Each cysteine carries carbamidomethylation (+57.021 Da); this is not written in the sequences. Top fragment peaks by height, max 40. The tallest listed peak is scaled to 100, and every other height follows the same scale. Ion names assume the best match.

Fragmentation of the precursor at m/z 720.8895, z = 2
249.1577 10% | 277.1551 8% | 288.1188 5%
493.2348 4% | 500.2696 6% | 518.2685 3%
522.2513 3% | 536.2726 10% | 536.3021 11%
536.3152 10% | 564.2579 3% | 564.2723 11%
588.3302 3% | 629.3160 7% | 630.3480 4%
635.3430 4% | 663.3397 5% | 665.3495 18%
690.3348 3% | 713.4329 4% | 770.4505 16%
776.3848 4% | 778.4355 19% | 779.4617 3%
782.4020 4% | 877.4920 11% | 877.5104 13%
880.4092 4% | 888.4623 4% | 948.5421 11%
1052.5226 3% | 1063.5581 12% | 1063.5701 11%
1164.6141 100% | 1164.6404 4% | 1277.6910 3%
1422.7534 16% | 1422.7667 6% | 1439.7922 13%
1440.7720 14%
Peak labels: 536.3021: y4, 665.3495: y5 +E, 778.4355: y6 +L, 877.5104: y7 +V, 948.5421: y8 +A, 1063.5701: y9 +D, 1164.6141: y10 +T, 1277.6910: y11 +I, 277.1551: b2 +YI, 493.2348: b4 +TD, 564.2723: b5 +A, 663.3397: b6 +V, 1052.5226: b9 +LEF, 630.3480: y11-18^2, 249.1577: a2, 536.2726: a5, 635.3430: a6, 1440.7720: parent, 288.1188: int TDA
Interpretation: YITDAVLEFIEK
Match confidence: near certain
Molecular formula: C68H105N13O21
Monoisotopic mass: 1439.7548 Da
Precursor error: +6.7 ppm
Explained intensity: 65%
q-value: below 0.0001
Taxon: Chryseobacterium nematophagum
Observed mass: 1439.764 Da
Order not shown by the fragments: I10-K12

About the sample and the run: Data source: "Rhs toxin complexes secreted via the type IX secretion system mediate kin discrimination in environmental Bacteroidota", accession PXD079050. This sample is of Chryseobacterium nematophagum origin. Conditions of this sample: material: culture supernatant (secreted proteins); genotype: wild type; time: overnight culture; extract: TCA precipitation. Enzyme used for proteolysis: trypsin. Data acquired on timsTOF HT.